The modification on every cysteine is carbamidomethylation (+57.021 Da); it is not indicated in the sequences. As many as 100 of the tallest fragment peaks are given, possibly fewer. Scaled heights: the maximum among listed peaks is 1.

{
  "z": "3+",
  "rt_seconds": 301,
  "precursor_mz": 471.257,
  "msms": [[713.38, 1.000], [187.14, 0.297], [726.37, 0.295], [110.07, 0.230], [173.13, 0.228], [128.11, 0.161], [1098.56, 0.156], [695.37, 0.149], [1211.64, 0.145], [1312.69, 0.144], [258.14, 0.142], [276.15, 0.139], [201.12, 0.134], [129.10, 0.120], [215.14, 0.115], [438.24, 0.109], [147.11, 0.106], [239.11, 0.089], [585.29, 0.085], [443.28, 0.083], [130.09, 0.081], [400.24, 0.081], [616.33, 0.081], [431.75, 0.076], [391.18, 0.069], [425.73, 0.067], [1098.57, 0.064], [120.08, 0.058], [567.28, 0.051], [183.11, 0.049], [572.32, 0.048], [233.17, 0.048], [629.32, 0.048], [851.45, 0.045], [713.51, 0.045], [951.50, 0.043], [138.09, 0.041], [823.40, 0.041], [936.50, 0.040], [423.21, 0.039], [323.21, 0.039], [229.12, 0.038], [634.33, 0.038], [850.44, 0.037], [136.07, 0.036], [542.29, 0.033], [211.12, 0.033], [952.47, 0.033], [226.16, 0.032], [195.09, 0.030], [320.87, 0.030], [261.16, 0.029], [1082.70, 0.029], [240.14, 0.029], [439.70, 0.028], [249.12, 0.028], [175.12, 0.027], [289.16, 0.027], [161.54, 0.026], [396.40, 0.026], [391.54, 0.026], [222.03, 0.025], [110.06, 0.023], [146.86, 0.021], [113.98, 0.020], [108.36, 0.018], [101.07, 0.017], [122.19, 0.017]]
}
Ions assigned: 110.07 is immonium H; 120.08 is immonium F; 129.10 is y_1-H2O; 130.09 is y_1-NH3; 147.11 is y_1; 173.13 is a_2; 183.11 is b_2-H2O; 187.14 is internal TL-CO; 201.12 is b_2; 211.12 is internal TH-CO; 215.14 is internal TL; 226.16 is internal PK; 233.17 is internal LF-CO; 239.11 is internal TH; 249.12 is internal FT; 258.14 is y_2-H2O; 261.16 is internal LF; 276.15 is y_2; 323.21 is internal PPK; 391.18 is y_3; 425.73 is y_7++; 438.24 is b_8-H2O++; 567.28 is internal PPKDE; 616.33 is y_5; 695.37 is y_6-H2O; 713.38 is y_6; 850.44 is y_7; 951.50 is y_8; 1098.56 is y_9; 1211.64 is y_10; 1312.69 is y_11
Sequences that fit:
#1 VTLFTHPPKDEK (confidence 99%)
Modifications: none
Chemical formula: C65H102N16O19
Explained intensity: 69%
Cleavages seen: 10 of 11
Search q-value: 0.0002

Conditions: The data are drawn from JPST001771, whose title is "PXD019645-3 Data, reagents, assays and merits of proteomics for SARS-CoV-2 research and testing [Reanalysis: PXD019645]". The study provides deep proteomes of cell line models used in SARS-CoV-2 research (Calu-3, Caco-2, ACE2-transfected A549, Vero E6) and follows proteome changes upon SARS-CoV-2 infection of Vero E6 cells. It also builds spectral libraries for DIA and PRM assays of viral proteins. Conditions of this sample: material: cells. The peptides come from proteins digested with trypsin. Recorded on Orbitrap Fusion Lumos.